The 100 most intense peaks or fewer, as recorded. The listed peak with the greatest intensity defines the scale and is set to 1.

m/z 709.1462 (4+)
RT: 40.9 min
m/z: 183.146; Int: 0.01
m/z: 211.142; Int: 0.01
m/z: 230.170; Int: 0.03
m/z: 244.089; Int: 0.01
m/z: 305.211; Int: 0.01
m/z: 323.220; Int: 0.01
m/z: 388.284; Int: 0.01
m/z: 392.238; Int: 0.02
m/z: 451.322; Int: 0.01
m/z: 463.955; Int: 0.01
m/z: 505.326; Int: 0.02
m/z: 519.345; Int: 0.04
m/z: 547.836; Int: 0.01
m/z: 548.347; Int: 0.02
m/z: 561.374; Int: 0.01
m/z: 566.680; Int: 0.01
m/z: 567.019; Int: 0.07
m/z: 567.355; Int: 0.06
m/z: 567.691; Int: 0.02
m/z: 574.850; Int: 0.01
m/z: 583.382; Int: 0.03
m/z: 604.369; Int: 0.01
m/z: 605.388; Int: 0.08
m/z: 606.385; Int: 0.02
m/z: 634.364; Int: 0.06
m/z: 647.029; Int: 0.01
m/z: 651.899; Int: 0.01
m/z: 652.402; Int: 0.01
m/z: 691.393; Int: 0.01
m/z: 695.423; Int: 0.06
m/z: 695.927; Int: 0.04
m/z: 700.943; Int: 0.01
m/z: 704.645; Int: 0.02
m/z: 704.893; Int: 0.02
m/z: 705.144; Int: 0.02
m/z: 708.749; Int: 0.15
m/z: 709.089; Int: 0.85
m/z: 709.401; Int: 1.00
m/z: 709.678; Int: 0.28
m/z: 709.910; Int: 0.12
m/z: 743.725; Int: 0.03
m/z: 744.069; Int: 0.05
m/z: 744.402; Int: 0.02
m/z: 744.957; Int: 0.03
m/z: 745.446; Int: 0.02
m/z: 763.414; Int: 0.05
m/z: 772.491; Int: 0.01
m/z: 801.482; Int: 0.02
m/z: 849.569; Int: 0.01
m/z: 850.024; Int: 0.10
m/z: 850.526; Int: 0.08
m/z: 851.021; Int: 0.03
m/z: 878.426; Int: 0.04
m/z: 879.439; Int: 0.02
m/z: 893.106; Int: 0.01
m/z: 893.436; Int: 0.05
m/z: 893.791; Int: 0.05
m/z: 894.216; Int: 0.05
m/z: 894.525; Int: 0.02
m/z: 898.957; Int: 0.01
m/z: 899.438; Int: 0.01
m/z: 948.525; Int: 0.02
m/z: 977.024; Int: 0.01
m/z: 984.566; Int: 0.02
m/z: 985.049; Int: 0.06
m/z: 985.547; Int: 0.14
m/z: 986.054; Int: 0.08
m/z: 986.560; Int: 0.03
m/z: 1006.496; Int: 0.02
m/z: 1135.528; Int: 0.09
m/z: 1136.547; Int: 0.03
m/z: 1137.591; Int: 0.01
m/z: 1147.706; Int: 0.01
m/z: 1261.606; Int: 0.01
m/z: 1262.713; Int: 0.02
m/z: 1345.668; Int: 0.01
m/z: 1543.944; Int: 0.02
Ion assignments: 451.322 is y1 +K(tmtpro), 605.388 is y3 +PG, 519.345 is y4^2 +K(tmtpro), 583.382 is y5^2 +Q, 651.899 is y6^2 +H, 695.423 is y7^2 +S, 463.955 is y7^3, 744.957 is y8^2 +V, 801.482 is y9^2 +I, 850.024 is y10^2 +P, 567.019 is y10^3, 392.238 is b1 +(tmtpro)-S, 505.326 is b2 +L, 634.364 is b3 +E, 763.414 is b4 +E, 878.426 is b5 +D, 1006.496 is b6 +Q, 1135.528 is b7 +E, 1345.668 is b9 +PI, 898.957 is b13^2, 743.725 is b14^3 +K(tmtpro), 704.645 is parent-H2O^4, 704.893 is parent-NH3^4, 183.146 is int. PI-CO, 211.142 is int. PI, 305.211 is intact tag, 567.355 is y10^3 13C, 567.691 is y10^3 13C2, 652.402 is y6^2 13C, 695.927 is y7^2 13C, 705.144 is parent-NH3^4 13C, 850.526 is y10^2 13C, 851.021 is y10^2 13C2
Peptide candidates:
#1 (tmtpro)-SLEEDQEPIVSHQK(tmtpro)PGK(tmtpro) - 99%
Modifications: a TMTpro tag on the N-terminus, a TMTpro tag on K14 and a TMTpro tag on K17; Elemental formula: C106[13C]21H208N26[15N]6O39; Precursor error: -8.7 ppm; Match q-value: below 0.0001; Protein match: Elongin-A (ELOA, Q14241); Residues: 196-212; Stretches of unproven order: P15-G16

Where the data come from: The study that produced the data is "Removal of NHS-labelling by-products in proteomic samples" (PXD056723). The study's record names Homo sapiens and Bos taurus. Protein cleavage by trypsin. Peptides were fragmented with HCD and the spectra were recorded on Orbitrap Ascend.